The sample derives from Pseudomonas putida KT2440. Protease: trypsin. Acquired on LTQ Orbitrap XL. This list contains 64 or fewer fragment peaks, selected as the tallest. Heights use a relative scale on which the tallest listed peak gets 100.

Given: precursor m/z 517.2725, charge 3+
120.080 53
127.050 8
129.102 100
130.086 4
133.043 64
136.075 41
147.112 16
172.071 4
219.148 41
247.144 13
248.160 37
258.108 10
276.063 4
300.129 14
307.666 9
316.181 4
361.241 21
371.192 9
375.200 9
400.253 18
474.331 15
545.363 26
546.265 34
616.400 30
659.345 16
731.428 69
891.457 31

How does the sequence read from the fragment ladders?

In neutral form, the 3+ precursor at m/z 517.2725 has a mass of 1548.796 Da.

y series, C-terminal end first, starting from the mass of water plus a proton (19.018):
y1 147.112: +128.094 = K
y2 248.160: +101.048 = T
y3 361.241: +113.081 = L/I
y4 474.331: +113.090 = L/I
y5 545.363: +71.032 = A
y6 616.400: +71.037 = A
y7 731.428: +115.028 = D
y8 891.457: +160.029 = C(+57.02)
From the last y ion up to MH+: 658.35 = a gap, not read here

Beginning at a proton (1.007), read the b ions from the N-terminus:
b2 247.144: +246.137 = tentatively F + V, order unknown
b3 375.200: +128.056 = Q
b5 546.265: +171.065 = tentatively G + N, order unknown
b6 659.345: +113.080 = L/I

What the steps support is <246.137>Q<171.065>LC(cam)DAALLTK; they leave the rest open. Mass does not tell L from I, so L stands for either.

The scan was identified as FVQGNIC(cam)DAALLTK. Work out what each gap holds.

Gap 246.137 -> FV (246.137)
Gap 171.065 -> GN (171.064)
Whole peptide: calculated 1548.797 Da, measured 1548.796.

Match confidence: 99%
Assignments:
120.080,imm(F)
129.102,y1-H2O
130.086,y1-NH3
133.043,imm(C(cam))
147.112,y1
172.071,internal GN
219.148,a2
247.144,b2
248.160,y2
258.108,internal DAA
276.063,internal C(cam)D
300.129,internal QGN
361.241,y3
371.192,internal DAAL
375.200,b3
474.331,y4
545.363,y5
546.265,b5
616.400,y6
659.345,b6
731.428,y7
891.457,y8